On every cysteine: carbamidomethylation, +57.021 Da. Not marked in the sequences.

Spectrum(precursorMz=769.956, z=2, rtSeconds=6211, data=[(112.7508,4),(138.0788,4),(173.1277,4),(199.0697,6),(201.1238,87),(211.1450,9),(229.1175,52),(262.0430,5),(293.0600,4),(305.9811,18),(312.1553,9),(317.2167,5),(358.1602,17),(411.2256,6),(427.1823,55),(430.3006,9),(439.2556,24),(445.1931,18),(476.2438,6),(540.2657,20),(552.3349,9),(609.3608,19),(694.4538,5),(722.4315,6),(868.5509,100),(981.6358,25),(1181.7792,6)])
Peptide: DIESLIPLVEIGLK [99%]
PTMs: none | Share of listed intensity explained: 84% | Protein: Acyl-CoA N-acyltransferase (CD630_36190, Q181L9) | Protein positions: 39-52 | Taxon: Clostridioides difficile | Precursor neutral mass: 1537.897 Da | Residues the ladder does not order: D1-I2, P7-E10, G12-K14
Assignments: 317.2167 y3, 430.3006 y4, 868.5509 y8, 981.6358 y9, 229.1175 b2, 358.1602 b3, 445.1931 b4, 427.1823 b4-H2O, 540.2657 b5-H2O, 201.1238 a2, 211.1450 internal-IP, 439.2556 internal-PLVE, 552.3349 internal-PLVEI, 609.3608 internal-PLVEIG

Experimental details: The sample was obtained from Clostridioides difficile 630. Enzyme used for proteolysis: trypsin. Recorded with HCD fragmentation (instrument: Q Exactive HF).